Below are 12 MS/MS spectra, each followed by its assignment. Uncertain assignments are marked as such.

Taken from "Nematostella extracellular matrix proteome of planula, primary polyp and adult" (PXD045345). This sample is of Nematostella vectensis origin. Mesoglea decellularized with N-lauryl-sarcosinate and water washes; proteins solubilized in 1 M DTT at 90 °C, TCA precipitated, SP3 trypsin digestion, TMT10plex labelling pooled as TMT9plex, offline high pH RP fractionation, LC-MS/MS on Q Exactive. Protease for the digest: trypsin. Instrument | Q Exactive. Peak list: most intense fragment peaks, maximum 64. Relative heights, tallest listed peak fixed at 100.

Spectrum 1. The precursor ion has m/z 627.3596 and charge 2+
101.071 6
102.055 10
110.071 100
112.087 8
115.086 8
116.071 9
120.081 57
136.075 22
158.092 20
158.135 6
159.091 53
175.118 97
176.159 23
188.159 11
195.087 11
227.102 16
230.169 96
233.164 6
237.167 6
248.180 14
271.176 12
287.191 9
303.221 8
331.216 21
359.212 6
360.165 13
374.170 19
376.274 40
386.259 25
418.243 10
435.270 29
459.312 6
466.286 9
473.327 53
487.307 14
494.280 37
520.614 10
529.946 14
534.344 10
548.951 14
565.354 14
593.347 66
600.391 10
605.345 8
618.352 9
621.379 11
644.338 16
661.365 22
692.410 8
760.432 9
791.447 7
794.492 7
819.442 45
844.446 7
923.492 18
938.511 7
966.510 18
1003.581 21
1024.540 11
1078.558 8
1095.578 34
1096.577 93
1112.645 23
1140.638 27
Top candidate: [TMT6plex]-TYVPEFLR, fairly confident
Fragment ions:
m/z 102.06: immonium E
m/z 112.09: immonium R-17
m/z 120.08: immonium F
m/z 136.08: immonium Y
m/z 158.09: y1-17
m/z 175.12: y1
m/z 230.17: whole tag
m/z 271.18: y2-17
m/z 303.22: a1
m/z 331.22: b1
m/z 374.17: int(PEF)
m/z 418.24: y3-17
m/z 435.27: y3
m/z 466.29: a2
m/z 494.28: b2
m/z 565.35: a3
m/z 593.35: b3
m/z 618.35: precursor-18^2+
m/z 644.34: y5-17
m/z 661.37: y5
m/z 760.43: y6
m/z 791.45: a5
m/z 819.44: b5
m/z 923.49: y7
m/z 938.51: a6
m/z 966.51: b6

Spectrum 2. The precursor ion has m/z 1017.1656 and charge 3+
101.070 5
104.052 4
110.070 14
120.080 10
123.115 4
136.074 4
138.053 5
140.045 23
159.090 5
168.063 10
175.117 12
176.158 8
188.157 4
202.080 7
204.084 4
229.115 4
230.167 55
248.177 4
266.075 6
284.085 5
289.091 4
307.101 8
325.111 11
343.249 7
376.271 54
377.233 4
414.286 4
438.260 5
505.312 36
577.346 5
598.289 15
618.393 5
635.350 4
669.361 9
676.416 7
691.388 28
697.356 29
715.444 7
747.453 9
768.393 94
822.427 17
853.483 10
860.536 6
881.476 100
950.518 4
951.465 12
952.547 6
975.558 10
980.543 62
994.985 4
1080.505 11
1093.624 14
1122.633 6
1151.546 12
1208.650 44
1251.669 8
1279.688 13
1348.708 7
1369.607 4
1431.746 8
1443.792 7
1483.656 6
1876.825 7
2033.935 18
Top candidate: [TMT6plex]-AHC[Carbamidomethyl]VALVIDASTVNSMAEEMWEK[TMT6plex], fairly confident
Fragment ions:
m/z 104.05: immonium M
m/z 110.07: immonium H
m/z 159.09: immonium W
m/z 202.08: int(NS)
m/z 229.12: int(ID)
m/z 230.17: whole tag
m/z 376.27: y1
m/z 438.26: b2
m/z 505.31: y2
m/z 598.29: b3
m/z 669.36: a4
m/z 691.39: y3
m/z 697.36: b4
m/z 768.39: b5
m/z 822.43: y4
m/z 853.48: a6
m/z 881.48: b6
m/z 951.47: y5
m/z 952.55: a7
m/z 980.54: b7
m/z 1080.51: y6
m/z 1093.62: b8
m/z 1151.55: y7
m/z 1208.65: b9
m/z 1279.69: b10
m/z 1348.71: b11-18
m/z 1369.61: y9
m/z 1483.66: y10

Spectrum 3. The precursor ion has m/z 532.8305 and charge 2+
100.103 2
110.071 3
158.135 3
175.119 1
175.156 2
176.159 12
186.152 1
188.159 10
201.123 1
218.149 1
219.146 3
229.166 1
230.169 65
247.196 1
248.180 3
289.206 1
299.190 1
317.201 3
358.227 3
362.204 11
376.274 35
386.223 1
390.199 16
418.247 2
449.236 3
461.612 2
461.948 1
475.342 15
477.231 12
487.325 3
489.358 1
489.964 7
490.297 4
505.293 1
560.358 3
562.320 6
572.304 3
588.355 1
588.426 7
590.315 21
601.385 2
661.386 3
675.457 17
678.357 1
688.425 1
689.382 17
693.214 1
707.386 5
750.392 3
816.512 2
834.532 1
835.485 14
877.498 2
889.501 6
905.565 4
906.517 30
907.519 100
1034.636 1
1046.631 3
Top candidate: [Acetyl]-VFTSLVK[TMT6plex], tentative
Fragment ions:
m/z 230.17: whole tag
m/z 362.20: a3
m/z 376.27: y1
m/z 390.20: b3
m/z 449.24: a4
m/z 475.34: y2
m/z 477.23: b4
m/z 562.32: a5
m/z 572.30: b5-18
m/z 588.43: y3
m/z 590.32: b5
m/z 661.39: a6
m/z 675.46: y4
m/z 689.38: b6
m/z 905.57: y6-18

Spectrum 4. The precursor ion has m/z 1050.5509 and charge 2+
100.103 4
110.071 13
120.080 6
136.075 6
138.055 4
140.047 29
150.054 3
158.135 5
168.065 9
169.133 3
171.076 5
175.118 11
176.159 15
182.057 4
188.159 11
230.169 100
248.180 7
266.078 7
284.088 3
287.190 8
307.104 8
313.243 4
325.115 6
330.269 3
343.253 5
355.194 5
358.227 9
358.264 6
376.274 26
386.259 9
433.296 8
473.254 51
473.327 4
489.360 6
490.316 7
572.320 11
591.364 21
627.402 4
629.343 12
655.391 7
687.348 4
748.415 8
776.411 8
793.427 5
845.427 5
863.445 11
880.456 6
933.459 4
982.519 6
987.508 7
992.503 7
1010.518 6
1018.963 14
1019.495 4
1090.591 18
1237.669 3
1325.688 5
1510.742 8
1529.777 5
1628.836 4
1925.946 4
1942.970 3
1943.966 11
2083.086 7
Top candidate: unknown

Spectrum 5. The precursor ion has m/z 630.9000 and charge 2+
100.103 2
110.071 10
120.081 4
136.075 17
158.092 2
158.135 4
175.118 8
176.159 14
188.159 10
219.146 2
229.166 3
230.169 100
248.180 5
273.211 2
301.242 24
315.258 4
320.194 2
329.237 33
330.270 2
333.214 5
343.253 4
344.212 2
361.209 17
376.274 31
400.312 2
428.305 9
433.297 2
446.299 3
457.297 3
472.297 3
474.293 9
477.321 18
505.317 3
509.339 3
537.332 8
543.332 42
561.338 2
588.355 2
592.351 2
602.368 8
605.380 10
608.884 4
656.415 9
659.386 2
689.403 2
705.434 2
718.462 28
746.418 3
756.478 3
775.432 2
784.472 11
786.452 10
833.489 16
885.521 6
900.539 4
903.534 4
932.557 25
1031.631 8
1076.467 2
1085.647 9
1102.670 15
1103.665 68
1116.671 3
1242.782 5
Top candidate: [TMT6plex]-VVDLQTK[TMT6plex], fairly confident
Fragment ions:
m/z 230.17: whole tag
m/z 301.24: a1
m/z 329.24: b1
m/z 376.27: y1
m/z 400.31: a2
m/z 428.31: b2
m/z 477.32: y2
m/z 543.33: b3
m/z 588.36: y3-17
m/z 605.38: y3
m/z 656.42: b4
m/z 718.46: y4
m/z 756.48: a5
m/z 784.47: b5
m/z 833.49: y5
m/z 885.52: b6
m/z 932.56: y6

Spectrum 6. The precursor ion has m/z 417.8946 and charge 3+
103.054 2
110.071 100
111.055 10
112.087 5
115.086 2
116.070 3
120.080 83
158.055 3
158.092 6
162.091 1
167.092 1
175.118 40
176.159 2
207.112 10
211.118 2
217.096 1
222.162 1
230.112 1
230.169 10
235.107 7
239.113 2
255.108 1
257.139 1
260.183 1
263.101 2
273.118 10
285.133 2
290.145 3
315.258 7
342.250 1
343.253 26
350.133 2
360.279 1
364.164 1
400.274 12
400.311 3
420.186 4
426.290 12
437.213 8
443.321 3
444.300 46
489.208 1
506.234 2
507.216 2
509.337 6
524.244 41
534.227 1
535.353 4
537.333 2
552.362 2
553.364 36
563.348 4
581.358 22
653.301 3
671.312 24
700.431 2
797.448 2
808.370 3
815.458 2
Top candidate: [TMT6plex]-LTNEQFDR, doubtful
Fragment ions:
m/z 112.09: immonium R-17
m/z 120.08: immonium F
m/z 158.09: y1-17
m/z 175.12: y1
m/z 230.17: whole tag
m/z 235.11: int(FD-28)
m/z 263.10: int(FD)
m/z 273.12: y2-17
m/z 290.15: y2
m/z 315.26: a1
m/z 343.25: b1
m/z 420.19: y3-17
m/z 426.29: b2-18
m/z 437.21: y3
m/z 444.30: b2

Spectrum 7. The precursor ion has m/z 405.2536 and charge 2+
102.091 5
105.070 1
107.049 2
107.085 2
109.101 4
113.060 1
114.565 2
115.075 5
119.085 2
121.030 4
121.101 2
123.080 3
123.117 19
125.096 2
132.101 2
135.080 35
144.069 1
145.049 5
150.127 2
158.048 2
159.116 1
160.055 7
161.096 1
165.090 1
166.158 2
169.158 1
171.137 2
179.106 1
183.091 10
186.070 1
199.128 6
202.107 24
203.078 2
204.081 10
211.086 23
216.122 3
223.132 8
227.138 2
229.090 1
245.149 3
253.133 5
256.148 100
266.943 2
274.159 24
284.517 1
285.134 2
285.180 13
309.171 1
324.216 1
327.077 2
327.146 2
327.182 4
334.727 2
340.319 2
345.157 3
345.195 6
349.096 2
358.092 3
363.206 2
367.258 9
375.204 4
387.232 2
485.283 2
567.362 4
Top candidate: no reliable match

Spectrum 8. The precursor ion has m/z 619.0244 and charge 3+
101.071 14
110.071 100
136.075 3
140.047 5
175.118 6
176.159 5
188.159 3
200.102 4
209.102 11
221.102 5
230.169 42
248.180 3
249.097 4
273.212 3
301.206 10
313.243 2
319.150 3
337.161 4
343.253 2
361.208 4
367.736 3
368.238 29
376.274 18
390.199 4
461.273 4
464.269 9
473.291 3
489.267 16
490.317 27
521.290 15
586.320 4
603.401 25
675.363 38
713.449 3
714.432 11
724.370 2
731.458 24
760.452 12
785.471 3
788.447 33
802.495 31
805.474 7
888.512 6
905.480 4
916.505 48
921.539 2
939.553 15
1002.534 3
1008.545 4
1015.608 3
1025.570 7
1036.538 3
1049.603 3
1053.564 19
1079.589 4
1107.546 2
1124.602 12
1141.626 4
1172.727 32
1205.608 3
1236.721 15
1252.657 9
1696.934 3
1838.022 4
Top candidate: unknown

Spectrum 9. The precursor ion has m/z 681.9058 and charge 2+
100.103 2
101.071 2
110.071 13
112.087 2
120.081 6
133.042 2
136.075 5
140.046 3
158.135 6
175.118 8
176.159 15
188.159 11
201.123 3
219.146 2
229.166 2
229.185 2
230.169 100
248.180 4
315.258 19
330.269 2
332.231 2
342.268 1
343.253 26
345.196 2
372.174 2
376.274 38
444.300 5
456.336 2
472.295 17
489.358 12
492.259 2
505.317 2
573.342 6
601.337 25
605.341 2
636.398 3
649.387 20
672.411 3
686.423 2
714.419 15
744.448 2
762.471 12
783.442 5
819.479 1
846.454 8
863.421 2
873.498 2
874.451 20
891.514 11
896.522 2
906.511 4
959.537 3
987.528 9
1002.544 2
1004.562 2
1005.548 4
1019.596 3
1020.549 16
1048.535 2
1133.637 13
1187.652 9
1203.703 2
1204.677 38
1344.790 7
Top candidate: [TMT6plex]-LEELC[Carbamidomethyl]IK[TMT6plex], fairly confident
Fragment ions:
m/z 133.04: immonium C(cam)
m/z 230.17: whole tag
m/z 315.26: a1
m/z 343.25: b1
m/z 372.17: int(EEL)
m/z 376.27: y1
m/z 444.30: a2
m/z 472.30: b2
m/z 489.36: y2
m/z 573.34: a3
m/z 601.34: b3
m/z 649.39: y3
m/z 686.42: a4
m/z 714.42: b4
m/z 762.47: y4
m/z 846.45: a5
m/z 873.50: y5-18
m/z 874.45: b5
m/z 891.51: y5
m/z 959.54: a6
m/z 987.53: b6
m/z 1002.54: y6-18
m/z 1020.55: y6

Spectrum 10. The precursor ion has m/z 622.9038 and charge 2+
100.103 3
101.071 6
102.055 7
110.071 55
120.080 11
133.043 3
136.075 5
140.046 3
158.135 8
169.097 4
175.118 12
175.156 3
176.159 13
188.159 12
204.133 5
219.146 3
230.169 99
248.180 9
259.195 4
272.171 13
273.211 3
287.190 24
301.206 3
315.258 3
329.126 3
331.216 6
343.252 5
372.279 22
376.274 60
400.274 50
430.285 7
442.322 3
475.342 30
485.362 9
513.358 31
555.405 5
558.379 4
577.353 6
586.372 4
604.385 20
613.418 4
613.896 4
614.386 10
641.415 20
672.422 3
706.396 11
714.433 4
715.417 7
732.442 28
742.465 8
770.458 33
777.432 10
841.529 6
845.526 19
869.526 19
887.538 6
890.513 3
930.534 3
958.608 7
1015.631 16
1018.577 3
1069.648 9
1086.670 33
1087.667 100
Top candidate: [TMT6plex]-GLIQEVK[TMT6plex], fairly confident
Fragment ions:
m/z 101.07: immonium Q
m/z 102.06: immonium E
m/z 230.17: whole tag
m/z 259.20: a1
m/z 287.19: b1
m/z 372.28: a2
m/z 376.27: y1
m/z 400.27: b2
m/z 475.34: y2
m/z 485.36: a3
m/z 513.36: b3
m/z 586.37: y3-18
m/z 604.39: y3
m/z 613.42: a4
m/z 613.90: precursor-18^2+
m/z 614.39: precursor-17^2+
m/z 641.42: b4
m/z 714.43: y4-18
m/z 715.42: y4-17
m/z 732.44: y4
m/z 742.47: a5
m/z 770.46: b5
m/z 841.53: a6
m/z 845.53: y5
m/z 869.53: b6
m/z 958.61: y6

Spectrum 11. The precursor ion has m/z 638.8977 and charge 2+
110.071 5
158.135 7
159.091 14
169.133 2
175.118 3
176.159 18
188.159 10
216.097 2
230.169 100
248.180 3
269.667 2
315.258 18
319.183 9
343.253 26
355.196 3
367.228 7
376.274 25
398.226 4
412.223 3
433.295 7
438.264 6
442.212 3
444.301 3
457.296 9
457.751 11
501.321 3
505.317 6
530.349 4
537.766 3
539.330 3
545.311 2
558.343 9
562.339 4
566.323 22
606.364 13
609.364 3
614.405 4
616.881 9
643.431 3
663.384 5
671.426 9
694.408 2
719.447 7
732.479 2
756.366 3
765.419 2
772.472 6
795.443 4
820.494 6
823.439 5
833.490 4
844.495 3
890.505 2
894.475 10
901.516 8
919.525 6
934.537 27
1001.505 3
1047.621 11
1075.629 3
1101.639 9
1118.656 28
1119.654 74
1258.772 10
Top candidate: [TMT6plex]-ITGLTEGK[TMT6plex], fairly confident
Fragment ions:
m/z 230.17: whole tag
m/z 315.26: a1
m/z 343.25: b1
m/z 376.27: y1
m/z 433.30: y2
m/z 444.30: b2
m/z 501.32: b3
m/z 545.31: y3-17
m/z 562.34: y3
m/z 614.41: b4
m/z 663.38: y4
m/z 833.49: y6
m/z 844.50: b6
m/z 901.52: b7
m/z 934.54: y7
Probably mixed in: [TMT6plex]-LNTLTEK[TMT6plex] (2+, m/z 638.90): b2 457.30, y2 505.32, b3 558.34, y3 606.36, b4 671.43, y4 719.45, b5 772.47, y5 820.49

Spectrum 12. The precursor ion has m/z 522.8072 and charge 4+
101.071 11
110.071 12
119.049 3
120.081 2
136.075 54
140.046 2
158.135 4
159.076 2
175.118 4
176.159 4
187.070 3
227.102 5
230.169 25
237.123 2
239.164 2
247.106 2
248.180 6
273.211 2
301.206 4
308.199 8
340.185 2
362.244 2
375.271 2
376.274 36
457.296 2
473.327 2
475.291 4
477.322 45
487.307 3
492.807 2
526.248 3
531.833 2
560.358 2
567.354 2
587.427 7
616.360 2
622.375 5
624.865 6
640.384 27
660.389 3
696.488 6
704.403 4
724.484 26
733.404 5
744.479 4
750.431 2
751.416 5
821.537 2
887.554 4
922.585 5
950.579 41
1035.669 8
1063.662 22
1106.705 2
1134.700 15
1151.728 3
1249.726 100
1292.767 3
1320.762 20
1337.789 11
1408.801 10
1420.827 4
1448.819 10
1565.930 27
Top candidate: [TMT6plex]-K[TMT6plex]HPELADAQYTK[TMT6plex], confident
Fragment ions:
m/z 101.07: immonium Q
m/z 110.07: immonium H
m/z 136.08: immonium Y
m/z 159.08: int(AD-28)
m/z 187.07: int(AD)
m/z 227.10: int(PE)
m/z 230.17: whole tag
m/z 239.16: y2^2+
m/z 340.19: int(PEL)
m/z 376.27: y1
m/z 477.32: y2
m/z 526.25: int(PELAD)
m/z 587.43: b1
m/z 616.36: b7-18^2+
m/z 622.38: y3-18
m/z 640.38: y3
m/z 696.49: a2
m/z 724.48: b2
m/z 750.43: y4-18
m/z 751.42: y4-17
m/z 821.54: b3
m/z 922.59: a4
m/z 950.58: b4
m/z 1035.67: a5
m/z 1063.66: b5
m/z 1106.71: a6
m/z 1134.70: b6
m/z 1249.73: b7
m/z 1292.77: a8
m/z 1320.76: b8
m/z 1420.83: a9
m/z 1448.82: b9